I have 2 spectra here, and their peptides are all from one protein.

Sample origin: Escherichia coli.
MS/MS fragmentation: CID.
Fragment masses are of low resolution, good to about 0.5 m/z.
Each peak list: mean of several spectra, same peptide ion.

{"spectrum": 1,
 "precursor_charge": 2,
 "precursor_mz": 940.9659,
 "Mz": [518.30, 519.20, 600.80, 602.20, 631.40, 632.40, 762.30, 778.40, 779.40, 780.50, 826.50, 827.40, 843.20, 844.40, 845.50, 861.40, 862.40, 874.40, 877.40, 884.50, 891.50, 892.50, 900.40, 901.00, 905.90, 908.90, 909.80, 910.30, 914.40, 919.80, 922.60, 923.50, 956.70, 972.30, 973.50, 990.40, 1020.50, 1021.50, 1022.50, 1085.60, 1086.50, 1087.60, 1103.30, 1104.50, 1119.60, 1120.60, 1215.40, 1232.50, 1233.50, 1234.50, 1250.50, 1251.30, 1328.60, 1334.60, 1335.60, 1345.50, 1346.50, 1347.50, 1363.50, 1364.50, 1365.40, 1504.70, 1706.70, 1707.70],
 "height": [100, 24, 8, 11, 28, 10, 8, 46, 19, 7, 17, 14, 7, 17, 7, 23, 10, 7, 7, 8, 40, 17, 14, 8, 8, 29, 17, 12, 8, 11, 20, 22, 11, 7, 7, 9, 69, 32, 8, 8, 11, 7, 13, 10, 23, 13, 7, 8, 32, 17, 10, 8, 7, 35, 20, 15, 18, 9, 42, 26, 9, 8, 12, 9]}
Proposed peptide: NDM[Oxidation]GLTNVEIM[Oxidation]IPFVR (prob. 99%)
Interpreted peaks:
518.30 y4
631.40 y5
632.40 y5 13C
762.30 b7
778.40 y6
779.40 y6 13C
826.50 y14 2+
843.20 b8-H2O
844.40 b8-NH3
845.50 b8-NH3 13C
861.40 b8
862.40 b8 13C
874.40 y7-NH3
891.50 y7
892.50 y7 13C
972.30 b9-H2O
973.50 b9-NH3
990.40 b9
1020.50 y8
1021.50 y8 13C
1085.60 b10-H2O
1086.50 b10-NH3
1087.60 b10-NH3 13C
1119.60 y9
1120.60 y9 13C
1232.50 b11-H2O
1233.50 y10
1234.50 y10 13C
1250.50 b11
1251.30 b11 13C
1334.60 y11
1335.60 y11 13C
1345.50 b12-H2O
1346.50 b12-NH3
1347.50 b12-NH3 13C
1363.50 b12
1364.50 b12 13C
1504.70 y13
1706.70 b15
1707.70 b15 13C

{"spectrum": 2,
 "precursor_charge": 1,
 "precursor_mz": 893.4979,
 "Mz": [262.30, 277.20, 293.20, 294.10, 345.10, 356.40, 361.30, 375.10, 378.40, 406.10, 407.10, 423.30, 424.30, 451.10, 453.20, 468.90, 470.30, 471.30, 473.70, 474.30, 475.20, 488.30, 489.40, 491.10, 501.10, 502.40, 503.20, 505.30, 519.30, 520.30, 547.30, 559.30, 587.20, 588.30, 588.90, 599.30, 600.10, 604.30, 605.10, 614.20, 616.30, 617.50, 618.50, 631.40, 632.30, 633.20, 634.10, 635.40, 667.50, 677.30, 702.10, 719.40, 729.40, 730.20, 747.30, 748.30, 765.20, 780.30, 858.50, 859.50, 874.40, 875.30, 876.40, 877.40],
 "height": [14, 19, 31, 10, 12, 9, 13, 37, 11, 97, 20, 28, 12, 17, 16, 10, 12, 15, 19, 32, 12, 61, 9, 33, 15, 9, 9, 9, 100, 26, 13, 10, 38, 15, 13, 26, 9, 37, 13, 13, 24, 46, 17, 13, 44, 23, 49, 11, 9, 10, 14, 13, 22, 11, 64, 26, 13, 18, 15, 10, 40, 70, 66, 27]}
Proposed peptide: IYELLDK (prob. 99%)
Interpreted peaks:
375.10 y3
406.10 b3
407.10 b3 13C
488.30 y4
489.40 y4 13C
491.10 a4
519.30 b4
520.30 b4 13C
599.30 y5-H2O
604.30 a5
614.20 b5-H2O
632.30 b5
633.20 b5 13C
729.40 b6-H2O
747.30 b6
748.30 b6 13C
780.30 y6

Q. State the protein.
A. Phosphoenolpyruvate synthase (ppsA, P23538).

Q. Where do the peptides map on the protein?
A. IYELLDK (69-75), NDMGLTNVEIMIPFVR (634-649).

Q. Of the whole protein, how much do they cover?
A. 23 of its 792 residues (3%).